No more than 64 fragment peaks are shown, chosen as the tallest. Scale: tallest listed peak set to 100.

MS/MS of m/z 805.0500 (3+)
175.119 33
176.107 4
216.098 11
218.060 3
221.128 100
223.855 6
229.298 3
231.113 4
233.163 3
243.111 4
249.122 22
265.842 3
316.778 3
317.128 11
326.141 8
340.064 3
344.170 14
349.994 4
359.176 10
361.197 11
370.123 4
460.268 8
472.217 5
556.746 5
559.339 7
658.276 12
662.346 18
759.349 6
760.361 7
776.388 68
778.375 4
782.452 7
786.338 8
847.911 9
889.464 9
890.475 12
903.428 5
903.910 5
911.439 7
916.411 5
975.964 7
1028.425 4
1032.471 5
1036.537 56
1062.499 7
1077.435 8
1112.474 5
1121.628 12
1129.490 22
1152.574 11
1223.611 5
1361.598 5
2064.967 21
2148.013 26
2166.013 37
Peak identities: y1 = 175.119, y2 = 361.197, y3 = 460.268, y4 = 559.339, y5 = 662.346, y6 = 776.388, y7 = 889.464, y8 = 1036.537, y15++ = 911.439, b2 = 249.122, b9 = 1062.499, y2-NH3 = 344.170, y18-NH3 = 2148.013, b2-H2O = 231.113, b7-H2O = 759.349, a2 = 221.128, TN internal = 216.098, NC internal = 218.060, NQ internal = 243.111, NCV internal = 317.128, TNQQ internal = 472.217
ID: TFTNQQGEREADFINCVVWR (prob. 99%)
Calculated mass: 2412.1281 Da
Bond coverage: 11 of 19
Protein match: Single-stranded DNA-binding protein (ssb, A0A0B6A5N1)
Taxon: Priestia megaterium
Order taken from the database: T1-F2, T3-Q5, Q6-R9, E10-D12

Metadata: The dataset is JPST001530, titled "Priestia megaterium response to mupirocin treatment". Origin (species): Priestia megaterium NBRC 15308 = ATCC 14581. Recorded for this sample: strain: NBRC 15308 (ATCC 14581). Digestion protease: trypsin. Acquisition instrument: Q Exactive.